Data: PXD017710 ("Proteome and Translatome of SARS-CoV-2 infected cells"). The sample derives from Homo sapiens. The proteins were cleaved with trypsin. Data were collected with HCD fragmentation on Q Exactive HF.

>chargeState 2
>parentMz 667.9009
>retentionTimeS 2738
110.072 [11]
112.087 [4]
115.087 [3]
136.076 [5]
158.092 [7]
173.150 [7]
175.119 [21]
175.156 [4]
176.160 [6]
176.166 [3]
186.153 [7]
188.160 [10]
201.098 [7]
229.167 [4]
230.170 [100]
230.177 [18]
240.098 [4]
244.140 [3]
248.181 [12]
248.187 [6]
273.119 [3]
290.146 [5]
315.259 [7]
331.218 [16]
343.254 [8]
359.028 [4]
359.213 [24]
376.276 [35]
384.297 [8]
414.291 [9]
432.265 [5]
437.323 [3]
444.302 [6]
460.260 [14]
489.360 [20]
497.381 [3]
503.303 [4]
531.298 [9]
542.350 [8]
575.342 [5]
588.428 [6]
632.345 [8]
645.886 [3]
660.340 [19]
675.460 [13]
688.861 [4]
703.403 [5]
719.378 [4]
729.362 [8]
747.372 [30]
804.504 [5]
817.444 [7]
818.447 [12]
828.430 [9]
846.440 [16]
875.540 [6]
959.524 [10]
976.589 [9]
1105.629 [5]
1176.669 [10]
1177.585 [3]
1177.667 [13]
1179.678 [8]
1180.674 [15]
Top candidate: [+229.1629]-ETAESVLK[+229.1629] (almost certain, 99%)
Modified residues: a TMT 6/10/11-plex tag on the N-terminus and a TMT 6/10/11-plex tag on K8
Chemical formula: C53[13C]8H105N11[15N]2O19
Monoisotopic mass: 1333.7859 Da
Mass error: +1.0 ppm
Protein's organism: Homo sapiens
Measured neutral mass: 1333.787 Da
Order not fixed by the main ion series: none
Assigned peaks: 230.17 tag ion, 376.28 y1, 747.37 b5, 359.21 b1, 489.36 y2, 660.34 b4, 331.22 a1, 846.44 b6, 460.26 b2, 675.46 y4, 818.45 a6, 959.52 b7, 828.43 b6-H2O, 976.59 y7, 531.30 b3, 632.35 a4, 729.36 b5-H2O, 875.54 y6, 588.43 y3, 804.50 y5, 432.27 a2, 719.38 a5, 503.30 a3